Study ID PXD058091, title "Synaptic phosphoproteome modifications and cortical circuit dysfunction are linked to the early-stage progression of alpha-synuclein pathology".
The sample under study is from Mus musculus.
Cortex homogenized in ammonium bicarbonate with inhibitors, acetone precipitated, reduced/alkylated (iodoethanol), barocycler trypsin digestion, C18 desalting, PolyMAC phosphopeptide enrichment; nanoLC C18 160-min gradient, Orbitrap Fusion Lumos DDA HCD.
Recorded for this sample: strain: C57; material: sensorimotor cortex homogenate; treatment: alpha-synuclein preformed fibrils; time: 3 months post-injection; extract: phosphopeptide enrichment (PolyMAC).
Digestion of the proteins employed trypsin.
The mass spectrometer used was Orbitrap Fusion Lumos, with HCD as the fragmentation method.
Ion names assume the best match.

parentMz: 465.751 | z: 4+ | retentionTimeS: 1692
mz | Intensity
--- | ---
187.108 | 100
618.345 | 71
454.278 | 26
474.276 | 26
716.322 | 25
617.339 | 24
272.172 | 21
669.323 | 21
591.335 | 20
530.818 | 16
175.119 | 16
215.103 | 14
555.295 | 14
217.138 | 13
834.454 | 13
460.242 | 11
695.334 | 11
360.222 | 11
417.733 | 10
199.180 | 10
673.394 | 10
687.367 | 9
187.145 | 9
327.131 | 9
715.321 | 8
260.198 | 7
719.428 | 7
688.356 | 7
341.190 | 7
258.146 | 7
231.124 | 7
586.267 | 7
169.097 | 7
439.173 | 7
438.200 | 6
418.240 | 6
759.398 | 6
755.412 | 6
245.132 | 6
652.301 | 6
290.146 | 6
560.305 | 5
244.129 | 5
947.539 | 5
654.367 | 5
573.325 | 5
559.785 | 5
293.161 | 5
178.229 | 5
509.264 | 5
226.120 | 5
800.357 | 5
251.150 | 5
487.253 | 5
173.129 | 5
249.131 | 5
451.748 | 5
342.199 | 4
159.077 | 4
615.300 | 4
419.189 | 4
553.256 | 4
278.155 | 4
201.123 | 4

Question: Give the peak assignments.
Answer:
y2 +LK: 260.198
y4 +GH: 454.278
y5 +H: 591.335
y6 +K: 719.428
y6^2+: 360.222
y7 +D: 834.454
y7^2+: 417.733
y8 +L: 947.539
y8^2+: 474.276
y9^2+ +L: 530.818
y13^2+: 759.398
b2 +DV: 215.103
b6: 669.323
b7 +M: 800.357
b6-NH3: 652.301
b12-NH3^2+: 695.334
a2: 187.108
int(ML-CO): 217.138
int(DK): 244.129
int(ML): 245.132
int(HL): 251.150
int(PDN): 327.131
int(KHGH): 460.242

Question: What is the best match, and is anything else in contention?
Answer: DVKPDNMLLDKHGHLK (0.99)

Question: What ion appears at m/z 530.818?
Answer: m/z 530.818 is labelled y9^2+, which refers to the last 9 residues (LLDKHGHLK), charge 2+.

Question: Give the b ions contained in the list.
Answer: b2, b6 and b7.

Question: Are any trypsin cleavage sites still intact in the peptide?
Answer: 1 altogether: after K11.

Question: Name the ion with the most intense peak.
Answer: Peak at m/z 187.108, assigned a2: the first 2 residues (DV), charge 1+, minus CO.